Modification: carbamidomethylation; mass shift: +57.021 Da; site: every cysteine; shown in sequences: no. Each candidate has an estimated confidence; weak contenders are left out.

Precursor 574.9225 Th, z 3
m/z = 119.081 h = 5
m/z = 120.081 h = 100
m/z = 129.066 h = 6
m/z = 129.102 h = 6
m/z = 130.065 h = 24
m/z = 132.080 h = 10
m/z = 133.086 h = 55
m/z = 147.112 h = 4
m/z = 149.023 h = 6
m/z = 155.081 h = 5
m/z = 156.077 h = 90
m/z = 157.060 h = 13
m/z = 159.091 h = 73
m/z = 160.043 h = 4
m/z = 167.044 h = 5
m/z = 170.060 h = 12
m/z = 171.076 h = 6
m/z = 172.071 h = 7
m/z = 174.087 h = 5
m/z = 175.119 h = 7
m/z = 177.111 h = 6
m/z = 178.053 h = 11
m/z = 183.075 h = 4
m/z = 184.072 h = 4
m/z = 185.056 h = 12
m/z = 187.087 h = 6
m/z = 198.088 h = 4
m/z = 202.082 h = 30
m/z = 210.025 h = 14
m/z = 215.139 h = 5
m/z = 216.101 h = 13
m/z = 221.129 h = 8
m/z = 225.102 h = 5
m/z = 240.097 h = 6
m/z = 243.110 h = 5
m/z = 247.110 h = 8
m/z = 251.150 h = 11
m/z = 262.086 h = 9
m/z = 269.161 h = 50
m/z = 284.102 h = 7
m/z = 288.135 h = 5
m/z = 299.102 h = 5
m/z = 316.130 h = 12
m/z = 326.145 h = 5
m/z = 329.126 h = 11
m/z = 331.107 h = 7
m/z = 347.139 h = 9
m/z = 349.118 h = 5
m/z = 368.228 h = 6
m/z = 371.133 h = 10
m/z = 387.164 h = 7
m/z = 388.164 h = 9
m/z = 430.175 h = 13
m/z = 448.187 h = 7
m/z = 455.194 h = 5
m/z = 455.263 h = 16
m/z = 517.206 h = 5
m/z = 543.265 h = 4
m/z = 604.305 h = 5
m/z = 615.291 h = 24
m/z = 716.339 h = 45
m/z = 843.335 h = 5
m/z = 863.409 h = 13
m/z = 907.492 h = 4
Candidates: {"SNWEAGNTFTCSVLH": "99%"}
Mods: only the fixed ones; Calculated mass: 1721.7468 Da; Intensity explained: 67%; Cleavages seen: 10 of 14; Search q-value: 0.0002; Neutral mass: 1721.746 Da; Peptide ends: one end was not made by the enzyme; Order taken from the database: S1-N2, A5-T8
Labelled peaks: 120.08 [immonium F], 129.07 [internal AG], 156.08 [y1], 159.09 [immonium W], 172.07 [internal GN], 174.09 [a2], 184.07 [b2-H2O], 185.06 [b2-NH3], 202.08 [b2], 243.11 [internal AGN], 251.15 [y2-H2O], 262.09 [internal TC], 269.16 [y2], 288.14 [internal WE-CO], 316.13 [internal WE], 329.13 [internal CSV-H2O], 331.11 [internal TCS-H2O], 347.14 [internal CSV], 349.12 [internal TCS], 368.23 [y3], 371.13 [b3-NH3], 387.16 [internal WEA], 388.16 [b3], 430.18 [internal NWE], 448.19 [internal TCSV], 455.26 [y4], 517.21 [b4], 615.29 [y5], 716.34 [y6], 863.41 [y7]

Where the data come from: Organism(s): Mus musculus. Sample conditions: strain: C57BL/6J; material: testis; time: 8 weeks of age; extract: calmodulin immunoprecipitation eluate. The peptides result from digestion with trypsin. Instrument of acquisition: Q Exactive HF. Multiply charged fragments may be listed at their singly charged m/z, since the data were charge-deconvoluted.